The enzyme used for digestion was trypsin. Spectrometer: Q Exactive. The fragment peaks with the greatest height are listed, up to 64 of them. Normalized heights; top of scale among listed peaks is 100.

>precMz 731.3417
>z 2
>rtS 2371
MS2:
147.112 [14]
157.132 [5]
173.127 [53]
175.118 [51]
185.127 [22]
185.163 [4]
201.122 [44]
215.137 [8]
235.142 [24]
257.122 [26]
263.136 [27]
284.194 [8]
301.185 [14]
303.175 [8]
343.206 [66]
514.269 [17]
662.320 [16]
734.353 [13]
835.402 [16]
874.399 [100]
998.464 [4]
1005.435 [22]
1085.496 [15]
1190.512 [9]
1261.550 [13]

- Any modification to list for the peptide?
  No, there is none to report.

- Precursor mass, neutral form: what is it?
  The calculation (m/z − 1.00728) × 2 returns 1460.669 Da.

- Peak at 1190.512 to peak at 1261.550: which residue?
  The distance between the peaks is 71.038, which fits the residue mass of alanine (A), 71.037.

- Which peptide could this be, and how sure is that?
    TVAGQMPDGFDPAR: very strong

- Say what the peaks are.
  - 173.127: a2
- 175.118: y1
- 201.122: b2
- 257.122: int AGQ
- 343.206: y3
- 662.320: y6
- 874.399: y8
- 1005.435: y9
- 1190.512: y11
- 1261.550: y12

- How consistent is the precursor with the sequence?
  The calculated m/z comes out at 731.3432, for an error of -2.0 ppm.

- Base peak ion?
  The peak at m/z 874.399 belongs to y8, i.e. the last 8 residues (PDGFDPAR), charge 1+.

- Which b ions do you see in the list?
  b2.